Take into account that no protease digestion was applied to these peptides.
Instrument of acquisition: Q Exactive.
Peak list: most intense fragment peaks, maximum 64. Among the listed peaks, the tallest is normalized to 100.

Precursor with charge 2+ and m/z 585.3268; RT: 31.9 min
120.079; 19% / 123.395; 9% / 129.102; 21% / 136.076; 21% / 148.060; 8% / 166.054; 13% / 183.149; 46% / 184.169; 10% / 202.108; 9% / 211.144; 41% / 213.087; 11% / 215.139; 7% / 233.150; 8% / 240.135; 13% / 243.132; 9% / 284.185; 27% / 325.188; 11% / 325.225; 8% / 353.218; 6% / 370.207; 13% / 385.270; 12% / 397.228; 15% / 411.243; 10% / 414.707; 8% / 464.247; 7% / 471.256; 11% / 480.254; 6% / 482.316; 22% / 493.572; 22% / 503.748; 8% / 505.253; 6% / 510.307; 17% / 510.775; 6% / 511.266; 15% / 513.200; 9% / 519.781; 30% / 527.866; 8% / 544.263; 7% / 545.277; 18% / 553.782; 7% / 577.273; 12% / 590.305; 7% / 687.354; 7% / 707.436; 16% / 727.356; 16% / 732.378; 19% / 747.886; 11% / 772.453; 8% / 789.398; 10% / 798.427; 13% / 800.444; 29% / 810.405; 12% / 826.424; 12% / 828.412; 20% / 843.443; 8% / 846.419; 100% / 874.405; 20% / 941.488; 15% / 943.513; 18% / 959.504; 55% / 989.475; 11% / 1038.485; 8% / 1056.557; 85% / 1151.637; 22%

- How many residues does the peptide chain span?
  12 residues.

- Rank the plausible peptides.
  LPLGGPGAHHTL - 0.99

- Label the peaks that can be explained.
  846.419 y_9, 1056.557 y_11, 959.504 y_10, 183.149 a_2, 211.144 b_2, 519.781 b_11(2+), 800.444 b_9, 828.412 y_9-18, 732.378 y_7, 941.488 y_10-18, 370.207 y_3, 325.188 int PLGG, 471.256 y_10-18(2+), 789.398 y_8, 414.707 y_9-18(2+), 233.150 y_2, 215.139 y_2-18, 480.254 y_10(2+), 510.775 b_11-18(2+)

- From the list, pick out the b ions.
  b2, b9 and b11.

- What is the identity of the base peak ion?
  The signal at m/z 846.419 corresponds to y_9, namely the last 9 residues (GGPGAHHTL), charge 1+.

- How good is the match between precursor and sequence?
  The calculated value is m/z 585.3249, and the resulting error is +3.2 ppm.

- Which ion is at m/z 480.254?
  The ion observed at m/z 480.254 is y_10(2+). It represents the last 10 residues (LGGPGAHHTL), charge 2+.